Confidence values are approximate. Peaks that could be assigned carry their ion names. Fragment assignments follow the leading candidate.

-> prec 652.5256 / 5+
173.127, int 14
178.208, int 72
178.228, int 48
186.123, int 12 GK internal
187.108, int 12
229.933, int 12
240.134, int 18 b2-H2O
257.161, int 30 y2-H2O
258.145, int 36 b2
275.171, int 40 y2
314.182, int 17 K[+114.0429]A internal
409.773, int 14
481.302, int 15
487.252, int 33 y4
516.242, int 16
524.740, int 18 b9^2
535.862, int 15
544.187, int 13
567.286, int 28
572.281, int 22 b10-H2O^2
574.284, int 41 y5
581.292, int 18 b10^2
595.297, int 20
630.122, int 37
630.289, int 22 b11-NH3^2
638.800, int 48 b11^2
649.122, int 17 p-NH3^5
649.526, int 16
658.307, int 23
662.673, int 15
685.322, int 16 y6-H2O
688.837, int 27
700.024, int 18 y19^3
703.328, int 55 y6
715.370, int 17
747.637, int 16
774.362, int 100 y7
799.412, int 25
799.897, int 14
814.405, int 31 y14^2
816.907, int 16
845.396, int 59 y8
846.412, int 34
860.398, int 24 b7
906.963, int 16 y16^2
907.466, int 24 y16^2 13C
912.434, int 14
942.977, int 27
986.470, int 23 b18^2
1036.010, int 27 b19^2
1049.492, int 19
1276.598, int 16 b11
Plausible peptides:
1. KESKEEETSIDVAGKPNEVTK[+114.0429]AAESPDQK [0.98]
Calculated monoisotopic mass: 3257.5899 Da | Intensity explained: 58% | Source protein: Monocarboxylate transporter 1 (SLC16A1, P53985) | Protein's organism: Homo sapiens | Neutral mass: 3257.592 Da

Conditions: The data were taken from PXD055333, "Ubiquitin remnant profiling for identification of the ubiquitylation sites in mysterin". This sample is of Homo sapiens origin. Sample conditions: strain: HEK293T; material: cells; genotype: mysterin RZ finger mutant (H4509A) overexpression; extract: K-ε-GG ubiquitin remnant peptide enrichment. The protease used was trypsin. Acquisition details: instrument Orbitrap Fusion Lumos, fragmentation HCD.